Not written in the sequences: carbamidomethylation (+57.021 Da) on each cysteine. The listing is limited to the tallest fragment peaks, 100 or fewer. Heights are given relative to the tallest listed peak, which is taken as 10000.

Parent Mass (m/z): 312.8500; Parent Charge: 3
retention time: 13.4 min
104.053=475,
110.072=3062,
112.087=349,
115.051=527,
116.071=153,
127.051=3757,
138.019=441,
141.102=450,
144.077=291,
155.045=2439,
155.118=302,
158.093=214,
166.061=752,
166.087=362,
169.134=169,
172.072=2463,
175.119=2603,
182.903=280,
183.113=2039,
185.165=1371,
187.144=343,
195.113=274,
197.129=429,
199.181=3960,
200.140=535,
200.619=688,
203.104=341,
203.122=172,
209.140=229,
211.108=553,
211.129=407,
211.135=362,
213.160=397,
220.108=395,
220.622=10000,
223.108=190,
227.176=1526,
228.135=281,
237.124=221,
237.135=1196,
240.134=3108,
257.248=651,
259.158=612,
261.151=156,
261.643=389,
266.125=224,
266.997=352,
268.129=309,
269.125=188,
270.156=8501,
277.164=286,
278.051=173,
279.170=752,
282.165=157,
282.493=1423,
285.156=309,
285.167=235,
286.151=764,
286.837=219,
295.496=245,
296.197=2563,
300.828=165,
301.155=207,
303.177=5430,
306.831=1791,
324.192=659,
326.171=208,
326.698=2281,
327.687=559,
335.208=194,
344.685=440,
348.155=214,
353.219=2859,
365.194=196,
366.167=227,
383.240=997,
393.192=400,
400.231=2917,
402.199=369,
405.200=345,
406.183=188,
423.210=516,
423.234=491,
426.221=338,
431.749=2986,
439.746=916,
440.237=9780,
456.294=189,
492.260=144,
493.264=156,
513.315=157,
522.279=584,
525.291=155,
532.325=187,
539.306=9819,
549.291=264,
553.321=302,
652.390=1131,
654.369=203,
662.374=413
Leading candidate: GNLIVHQR
Confidence: 0.99
Not ruled out: -
Elemental formula: C40H69N15O11; Theoretical neutral mass: 935.5301 Da; Mass error: -2.1 ppm; Cleavages seen: 6 of 7; Precursor neutral mass: 935.528 Da; Order not fixed by the main ion series: G1-N2
Fragment matches: 110.072 -> imm H | 112.087 -> imm R-17 | 144.077 -> a2 | 155.045 -> b2-17 | 158.093 -> y1-17 | 172.072 -> b2 | 175.119 -> y1 | 185.165 -> internal IV-28 | 199.181 -> internal LI-28 | 200.140 -> internal NL-28 | 209.140 -> internal VH-28 | 213.160 -> internal IV | 220.622 -> y3(2+) | 227.176 -> internal LI | 228.135 -> internal NL | 237.135 -> internal VH | 261.643 -> y4-17(2+) | 266.125 -> internal HQ | 268.129 -> b3-17 | 270.156 -> y4(2+) | 285.156 -> b3 | 285.167 -> y2-18 | 286.151 -> y2-17 | 303.177 -> y2 | 326.698 -> y5(2+) | 365.194 -> internal VHQ | 383.240 -> y6(2+) | 423.210 -> y3-17 | 431.749 -> y7-17(2+) | 440.237 -> y3 | 522.279 -> y4-17 | 539.306 -> y4 | 652.390 -> y5

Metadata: Taxonomy: Homo sapiens. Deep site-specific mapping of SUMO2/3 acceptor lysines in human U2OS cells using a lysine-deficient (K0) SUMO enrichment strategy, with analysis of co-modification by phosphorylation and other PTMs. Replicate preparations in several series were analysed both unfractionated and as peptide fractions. The sample: strain: U2OS; material: cells; method: Q Exactive HF; fraction: F4. Enzyme used for proteolysis: trypsin. Precursor fragmentation: HCD.